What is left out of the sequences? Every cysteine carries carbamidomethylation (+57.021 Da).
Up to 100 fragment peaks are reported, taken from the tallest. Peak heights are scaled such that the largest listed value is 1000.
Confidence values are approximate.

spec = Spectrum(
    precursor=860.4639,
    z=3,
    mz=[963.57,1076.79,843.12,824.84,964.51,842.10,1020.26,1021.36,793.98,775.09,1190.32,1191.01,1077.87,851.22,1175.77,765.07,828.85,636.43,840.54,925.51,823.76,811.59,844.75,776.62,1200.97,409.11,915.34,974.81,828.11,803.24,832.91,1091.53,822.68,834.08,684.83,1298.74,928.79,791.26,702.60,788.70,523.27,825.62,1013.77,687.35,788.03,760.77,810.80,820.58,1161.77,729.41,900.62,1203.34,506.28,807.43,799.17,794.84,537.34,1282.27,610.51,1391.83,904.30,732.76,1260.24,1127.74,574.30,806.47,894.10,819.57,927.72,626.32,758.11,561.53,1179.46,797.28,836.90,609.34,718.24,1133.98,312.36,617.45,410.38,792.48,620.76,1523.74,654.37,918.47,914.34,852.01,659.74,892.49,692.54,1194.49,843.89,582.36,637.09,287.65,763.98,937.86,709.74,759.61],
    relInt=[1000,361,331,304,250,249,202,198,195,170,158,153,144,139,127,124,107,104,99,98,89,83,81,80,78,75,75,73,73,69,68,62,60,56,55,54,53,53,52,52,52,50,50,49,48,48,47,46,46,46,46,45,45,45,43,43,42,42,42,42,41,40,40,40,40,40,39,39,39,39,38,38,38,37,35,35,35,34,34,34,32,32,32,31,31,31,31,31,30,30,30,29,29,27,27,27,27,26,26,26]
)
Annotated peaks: {"574.30": "y6", "636.43": "b7-H2O", "654.37": "b7", "684.83": "y14++", "775.09": "y24+++", "793.98": "y25+++", "811.59": "b17++", "828.11": "y17++", "925.51": "b10", "963.57": "y20++", "1020.26": "y21++", "1076.79": "y22++", "1161.77": "y24++", "1190.32": "y25++", "1203.34": "b26++"}
Shortlist:
  TVGGILLPSSAQSKPQGGEVVAVGDGR (confidence 99%)
Monoisotopic mass: 2578.3715 Da
Species: Ceratopteris richardii
Order not fixed by the main ion series: T1-V2, G4-I5, P8-S10, A11-S13, K14-G17, G18-V21, A22-G26

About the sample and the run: The sample was prepared from Ceratopteris richardii. Sample details: run type: fraction series; material: frond extract; extract: native extract, size exclusion chromatography. enzyme=trypsin. Acquisition was done on Orbitrap Fusion. Low-resolution MS/MS; allow 0.5 m/z on fragment masses.